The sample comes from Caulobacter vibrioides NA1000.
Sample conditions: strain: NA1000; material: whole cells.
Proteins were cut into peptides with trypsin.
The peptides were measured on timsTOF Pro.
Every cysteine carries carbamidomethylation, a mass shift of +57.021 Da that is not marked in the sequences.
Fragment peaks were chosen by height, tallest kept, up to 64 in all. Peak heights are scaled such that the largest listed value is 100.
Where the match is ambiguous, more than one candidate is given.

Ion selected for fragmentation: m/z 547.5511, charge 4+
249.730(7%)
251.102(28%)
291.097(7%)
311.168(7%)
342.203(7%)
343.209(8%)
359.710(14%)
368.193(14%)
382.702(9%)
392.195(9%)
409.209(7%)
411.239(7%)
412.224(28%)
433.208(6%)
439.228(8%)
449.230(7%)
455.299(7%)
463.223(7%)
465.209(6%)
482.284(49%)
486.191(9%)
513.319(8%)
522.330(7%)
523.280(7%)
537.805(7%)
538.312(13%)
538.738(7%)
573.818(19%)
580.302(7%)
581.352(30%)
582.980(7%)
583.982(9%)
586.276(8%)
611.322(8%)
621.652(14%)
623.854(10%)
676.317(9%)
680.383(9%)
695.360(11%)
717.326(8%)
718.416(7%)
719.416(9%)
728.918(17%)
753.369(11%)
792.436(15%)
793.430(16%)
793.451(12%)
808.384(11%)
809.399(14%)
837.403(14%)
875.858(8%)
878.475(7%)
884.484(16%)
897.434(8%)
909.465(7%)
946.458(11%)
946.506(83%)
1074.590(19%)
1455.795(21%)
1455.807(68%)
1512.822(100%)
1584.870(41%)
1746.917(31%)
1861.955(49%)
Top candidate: VLIDYAGPNVAKPMHVGHLR (confidence 0.99)
Molecular formula: C99H159N29O25S | Precursor mass error: -1.4 ppm | Explained intensity: 44% | Backbone bonds with an ion: 10 of 19 | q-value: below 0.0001 | Taxon: Caulobacter vibrioides | Neutral mass: 2186.175 Da | Order taken from the database: V1-I3, P8-A11, P13-M14, G17-R20
Matched peaks: 482.284 [y4]; 581.352 [y5]; 718.416 [y6]; 359.710 [y6^2]; 946.506 [y8]; 1074.590 [y9]; 537.805 [y9^2]; 1455.795 [y13]; 1512.822 [y14]; 792.436 [y15^2]; 1746.917 [y16]; 582.980 [y16^3]; 1861.955 [y17]; 342.203 [internal LID]; 368.193 [internal GPNV]; 463.223 [internal IDYA]